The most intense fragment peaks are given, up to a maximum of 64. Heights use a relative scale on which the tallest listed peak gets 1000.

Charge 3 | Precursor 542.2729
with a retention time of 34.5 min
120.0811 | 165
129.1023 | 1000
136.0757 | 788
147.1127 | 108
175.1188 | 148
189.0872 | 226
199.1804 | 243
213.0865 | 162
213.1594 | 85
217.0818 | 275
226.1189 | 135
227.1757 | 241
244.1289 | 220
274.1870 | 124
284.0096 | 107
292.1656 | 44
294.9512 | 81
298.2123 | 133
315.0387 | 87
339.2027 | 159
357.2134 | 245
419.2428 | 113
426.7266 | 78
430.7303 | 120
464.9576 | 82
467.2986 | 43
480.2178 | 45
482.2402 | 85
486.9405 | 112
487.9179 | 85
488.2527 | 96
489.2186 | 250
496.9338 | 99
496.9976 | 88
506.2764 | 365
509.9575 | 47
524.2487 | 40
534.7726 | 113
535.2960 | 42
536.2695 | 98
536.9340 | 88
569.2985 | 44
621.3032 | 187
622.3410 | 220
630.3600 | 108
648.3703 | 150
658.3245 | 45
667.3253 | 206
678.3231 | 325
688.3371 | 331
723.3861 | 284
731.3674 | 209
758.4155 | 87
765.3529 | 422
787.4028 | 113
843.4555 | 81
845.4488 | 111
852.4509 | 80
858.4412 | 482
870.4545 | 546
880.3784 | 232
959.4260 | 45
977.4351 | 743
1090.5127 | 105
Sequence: YKDKLPDSGDSMLR
Confidence: confident
Alternative assignments: none
Calculated mass: 1623.7927 Da; Intensity explained: 43%; Bonds covered: 11 of 13; Protein's organism: Homo sapiens; Measured neutral mass: 1623.797 Da; Residues whose order the peaks leave open: D3-K4, M12-L13
Explained peaks: {"136.0757": "imm(Y)", "175.1188": "y1", "292.1656": "b2", "357.2134": "internal-DKL", "419.2428": "y3", "430.7303": "b7²⁺", "480.2178": "y9-H2O²⁺", "487.9179": "y13³⁺", "488.2527": "y13³⁺ M+1", "489.2186": "y9²⁺", "506.2764": "y4", "535.2960": "b4", "536.2695": "prec-H2O³⁺", "621.3032": "y5", "630.3600": "b5-H2O", "648.3703": "b5", "658.3245": "y12-H2O²⁺", "667.3253": "y12²⁺", "678.3231": "y6", "731.3674": "y13²⁺", "765.3529": "y7", "880.3784": "y8", "959.4260": "y9-H2O", "977.4351": "y9", "1090.5127": "y10"}

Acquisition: Organism(s): Homo sapiens. Proteins were cut into peptides with trypsin. Frag. method: HCD.